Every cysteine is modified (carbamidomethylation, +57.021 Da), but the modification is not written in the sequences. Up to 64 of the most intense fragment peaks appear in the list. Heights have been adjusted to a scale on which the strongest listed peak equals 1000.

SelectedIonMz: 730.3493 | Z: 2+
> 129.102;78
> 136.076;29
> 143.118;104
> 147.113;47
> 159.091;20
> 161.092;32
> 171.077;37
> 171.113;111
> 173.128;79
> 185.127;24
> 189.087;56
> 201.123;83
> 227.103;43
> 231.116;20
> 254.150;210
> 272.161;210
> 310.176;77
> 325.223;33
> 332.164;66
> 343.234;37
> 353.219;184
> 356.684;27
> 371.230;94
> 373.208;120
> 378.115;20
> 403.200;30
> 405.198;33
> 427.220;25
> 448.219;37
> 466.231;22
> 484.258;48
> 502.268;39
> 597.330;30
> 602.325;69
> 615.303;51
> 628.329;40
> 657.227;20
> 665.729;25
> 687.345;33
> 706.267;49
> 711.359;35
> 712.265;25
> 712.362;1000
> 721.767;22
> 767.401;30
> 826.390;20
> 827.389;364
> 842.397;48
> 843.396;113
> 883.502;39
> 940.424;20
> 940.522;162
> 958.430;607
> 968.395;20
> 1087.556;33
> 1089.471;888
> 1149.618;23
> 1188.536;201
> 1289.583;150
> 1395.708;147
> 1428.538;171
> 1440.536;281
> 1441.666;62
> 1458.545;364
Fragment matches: {"y1": 185.127, "y5": 615.303, "y6": 712.362, "y6++": 356.684, "y7": 827.389, "y8": 958.430, "y9": 1089.471, "y10": 1188.536, "y11": 1289.583, "b2": 171.113, "b3": 272.161, "b4": 371.230, "b5": 502.268, "y8-H2O": 940.424, "b3-H2O": 254.150, "b4-H2O": 353.219, "b5-H2O": 484.258, "a2": 143.118, "a4": 343.234, "int(ST-CO)": 161.092, "int(ST-H2O)": 171.077, "int(VT-CO)": 173.128, "int(ST)": 189.087, "int(VT)": 201.123, "int(VM)": 231.116, "int(TVM)": 332.164, "int(MMD)": 378.115}
Interpretation: AVTVMMDPNSTQR[Label:13C(6)15N(4)]
Posterior probability: 99%
Calculated monoisotopic mass: 1458.6835 Da
Error: +0.4 ppm
Explained intensity: 66%
Bonds covered: 8 of 12
Protein match: Exportin-5 (XPO5, Q9HAV4)
Residues: 16-28

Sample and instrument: organism=Homo sapiens. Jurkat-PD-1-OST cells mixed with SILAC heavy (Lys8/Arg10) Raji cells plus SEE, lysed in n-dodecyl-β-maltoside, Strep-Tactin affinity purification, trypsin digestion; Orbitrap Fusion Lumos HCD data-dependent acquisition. Sample details: strain: Jurkat T cells with heavy-labelled Raji B cells; material: PD-1-OST affinity-purified complexes from cell lysate; extract: Strep-Tactin affinity purification. Proteins were digested with trypsin. Spectrometer: Orbitrap Fusion Lumos. Fragment m/z values are singly charged equivalents where a charge could be assigned, and as recorded otherwise.